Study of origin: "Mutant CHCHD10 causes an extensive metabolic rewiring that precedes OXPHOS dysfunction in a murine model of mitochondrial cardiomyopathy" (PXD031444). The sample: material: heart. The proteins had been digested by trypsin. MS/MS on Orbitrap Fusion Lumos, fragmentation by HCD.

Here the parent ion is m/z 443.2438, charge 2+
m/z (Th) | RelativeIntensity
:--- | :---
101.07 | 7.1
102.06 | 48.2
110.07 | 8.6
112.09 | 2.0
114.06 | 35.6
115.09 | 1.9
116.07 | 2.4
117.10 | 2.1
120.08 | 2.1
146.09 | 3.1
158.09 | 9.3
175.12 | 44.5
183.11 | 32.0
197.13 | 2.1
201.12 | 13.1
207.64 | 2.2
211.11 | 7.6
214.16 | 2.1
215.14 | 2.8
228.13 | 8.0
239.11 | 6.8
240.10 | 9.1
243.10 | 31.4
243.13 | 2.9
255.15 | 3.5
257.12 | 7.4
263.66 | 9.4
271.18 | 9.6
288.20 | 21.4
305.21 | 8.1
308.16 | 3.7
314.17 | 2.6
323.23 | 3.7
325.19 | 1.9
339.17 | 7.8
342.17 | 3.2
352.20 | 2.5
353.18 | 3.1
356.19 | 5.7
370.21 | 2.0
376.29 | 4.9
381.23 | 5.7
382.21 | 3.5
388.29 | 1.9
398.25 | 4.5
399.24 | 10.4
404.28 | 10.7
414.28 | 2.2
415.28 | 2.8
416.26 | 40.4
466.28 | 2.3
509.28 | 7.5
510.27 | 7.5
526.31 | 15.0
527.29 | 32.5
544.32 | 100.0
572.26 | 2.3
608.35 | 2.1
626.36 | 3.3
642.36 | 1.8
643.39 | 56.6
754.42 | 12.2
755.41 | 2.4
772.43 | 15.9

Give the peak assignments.
175.12 (y1 +R); 288.20 (y2 +L); 416.26 (y3 +Q); 544.32 (y4 +Q); 643.39 (y5 +V); 772.43 (y6 +E); 114.06 (b1 +[+42.0106]-A); 243.10 (b2 +E); 342.17 (b3 +V); 158.09 (y1-17); 271.18 (y2-17); 398.25 (y3-18); 399.24 (y3-17); 526.31 (y4-18); 527.29 (y4-17); 626.36 (y5-17); 754.42 (y6-18); 755.41 (y6-17); 314.17 (a3); 228.13 (int. VQ); 257.12 (int. QQ); 356.19 (int. VQQ); 370.21 (int. QQL); 101.07 (imm. Q); 102.06 (imm. E); 112.09 (imm. R-17)

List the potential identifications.
[+42.0106]-AEVQQLR
Conf.: 99%

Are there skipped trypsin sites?
None present.

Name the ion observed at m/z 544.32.
The peak at m/z 544.32 belongs to y4, i.e. the last 4 residues (QQLR), charge 1+.